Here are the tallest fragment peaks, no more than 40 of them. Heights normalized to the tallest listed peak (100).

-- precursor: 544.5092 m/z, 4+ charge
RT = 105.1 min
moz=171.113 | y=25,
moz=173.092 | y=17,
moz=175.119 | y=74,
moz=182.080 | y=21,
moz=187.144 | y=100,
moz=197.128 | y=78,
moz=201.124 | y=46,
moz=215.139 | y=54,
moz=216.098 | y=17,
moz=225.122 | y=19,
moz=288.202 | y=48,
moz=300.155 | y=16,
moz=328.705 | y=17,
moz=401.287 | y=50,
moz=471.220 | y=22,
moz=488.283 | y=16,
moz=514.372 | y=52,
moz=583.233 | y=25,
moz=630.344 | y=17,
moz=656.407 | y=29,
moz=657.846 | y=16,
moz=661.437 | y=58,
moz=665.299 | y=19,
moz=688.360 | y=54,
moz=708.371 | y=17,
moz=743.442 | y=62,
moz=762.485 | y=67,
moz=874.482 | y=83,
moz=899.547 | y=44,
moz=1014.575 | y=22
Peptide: QIDNEC[Carbamidomethyl]TGNEDHTFLILR - near certain, 99%
Monoisotopic mass: 2174.0062 Da
Mass error: +0.7 ppm
Observed mass: 2174.008 Da
Order taken from the database: Q1-N4, E5-C6, G8-E10
Peak annotations: 175.12 [y1], 225.12 [b2-NH3], 288.20 [y2], 401.29 [y3], 471.22 [b4], 514.37 [y4], 583.23 [b5-NH3], 657.85 [y11^2], 661.44 [y5], 708.37 [y12^2], 762.49 [y6], 899.55 [y7], 1014.58 [y8]

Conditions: Protease used: trypsin. The spectra were recorded on Q Exactive Plus.